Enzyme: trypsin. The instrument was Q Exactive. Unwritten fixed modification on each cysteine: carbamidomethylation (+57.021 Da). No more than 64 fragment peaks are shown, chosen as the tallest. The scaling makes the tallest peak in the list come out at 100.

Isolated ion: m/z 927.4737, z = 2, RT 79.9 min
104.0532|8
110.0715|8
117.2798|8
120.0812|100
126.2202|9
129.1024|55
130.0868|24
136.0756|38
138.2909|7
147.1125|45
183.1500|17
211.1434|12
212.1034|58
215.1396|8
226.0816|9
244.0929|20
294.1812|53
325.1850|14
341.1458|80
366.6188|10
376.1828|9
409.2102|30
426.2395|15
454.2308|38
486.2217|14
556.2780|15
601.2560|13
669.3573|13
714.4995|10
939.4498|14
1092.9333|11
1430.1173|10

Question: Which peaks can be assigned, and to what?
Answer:
* 120.0812 = imm F
* 341.1458 = int PNE
* 212.1034 = int PN
* 129.1024 = y1-H2O+
* 294.1812 = y2+
* 147.1125 = y1+
* 454.2308 = b4+
* 409.2102 = y3+
* 130.0868 = y1-NH3+
* 244.0929 = int NE
* 183.1500 = a2+
* 556.2780 = y4+
* 486.2217 = int NEIE
* 325.1850 = b3+
* 939.4498 = b8+
* 669.3573 = y5+
* 211.1434 = b2+
* 226.0816 = int NE-H2O

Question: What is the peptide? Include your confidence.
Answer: LPNEIEQDVFLFDFK
Probability correct: 0.99

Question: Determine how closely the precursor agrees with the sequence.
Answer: The theoretical m/z is 927.4696, which gives an error of +4.4 ppm.

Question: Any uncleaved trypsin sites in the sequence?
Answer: Zero.

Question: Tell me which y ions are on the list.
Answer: y1, y2, y3, y4 and y5.